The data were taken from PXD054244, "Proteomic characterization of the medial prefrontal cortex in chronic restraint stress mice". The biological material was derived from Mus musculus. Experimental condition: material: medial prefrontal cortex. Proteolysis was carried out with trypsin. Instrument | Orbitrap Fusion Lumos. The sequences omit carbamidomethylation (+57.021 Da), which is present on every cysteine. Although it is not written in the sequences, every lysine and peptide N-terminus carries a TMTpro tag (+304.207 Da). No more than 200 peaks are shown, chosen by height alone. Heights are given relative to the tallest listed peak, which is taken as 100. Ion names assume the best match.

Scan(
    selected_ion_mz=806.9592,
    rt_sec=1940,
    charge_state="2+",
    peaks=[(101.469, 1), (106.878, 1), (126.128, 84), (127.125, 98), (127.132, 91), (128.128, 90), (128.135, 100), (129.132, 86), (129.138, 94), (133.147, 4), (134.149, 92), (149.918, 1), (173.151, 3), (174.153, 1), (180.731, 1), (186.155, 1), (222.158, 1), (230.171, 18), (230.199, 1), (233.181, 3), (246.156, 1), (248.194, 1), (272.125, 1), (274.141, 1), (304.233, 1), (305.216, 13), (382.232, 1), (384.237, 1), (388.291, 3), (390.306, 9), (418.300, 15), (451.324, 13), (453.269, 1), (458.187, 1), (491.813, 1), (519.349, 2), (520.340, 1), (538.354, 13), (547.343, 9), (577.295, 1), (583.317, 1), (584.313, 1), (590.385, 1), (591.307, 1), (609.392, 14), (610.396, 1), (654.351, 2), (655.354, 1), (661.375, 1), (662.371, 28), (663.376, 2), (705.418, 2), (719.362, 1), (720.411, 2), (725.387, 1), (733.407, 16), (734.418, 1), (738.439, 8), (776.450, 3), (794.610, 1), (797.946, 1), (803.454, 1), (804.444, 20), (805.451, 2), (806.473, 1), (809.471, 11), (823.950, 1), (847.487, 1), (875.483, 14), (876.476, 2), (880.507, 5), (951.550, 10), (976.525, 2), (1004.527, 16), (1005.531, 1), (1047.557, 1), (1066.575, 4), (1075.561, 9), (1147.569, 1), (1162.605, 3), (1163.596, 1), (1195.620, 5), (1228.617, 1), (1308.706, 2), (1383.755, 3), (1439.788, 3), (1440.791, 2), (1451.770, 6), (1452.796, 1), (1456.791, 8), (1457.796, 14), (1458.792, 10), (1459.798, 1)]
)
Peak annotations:
reporter ion 128.135
reporter ion 127.125
reporter ion 129.138
reporter ion 134.149
reporter ion 127.132
reporter ion 128.128
reporter ion 129.132
reporter ion 126.128
b3 662.371
b5 804.444
b4 733.407
b7 1004.527
b1 418.300
b6 875.483
y3 609.392
whole tag 305.216
y2 538.354
y1 451.324
y5 809.471
y7 951.550
a1 390.306
b8 1075.561
b2 547.343
y4 738.439
y6 880.507
y9 1195.620
reporter ion 133.147
y8 1066.575
b9 1162.605
a5 776.450
b3 isotope 663.376
a4 705.418
b5 isotope 805.451
a7 976.525
a2 519.349
precursor-H2O^2 797.946
b7 isotope 1005.531
y2-H2O 520.340
y3 isotope 610.396
a6 847.487
internal-AAE 272.125
Best hit: LEDAAAEASK (prob. 0.99)
Calculated monoisotopic mass: 1611.8965 Da | Bonds covered: 9 of 9 | Source protein: Serine/threonine-protein kinase MRCK beta (Cdc42bpb, Q7TT50) | Position in protein: 633-642 | Organism: Mus musculus | Observed mass: 1611.904 Da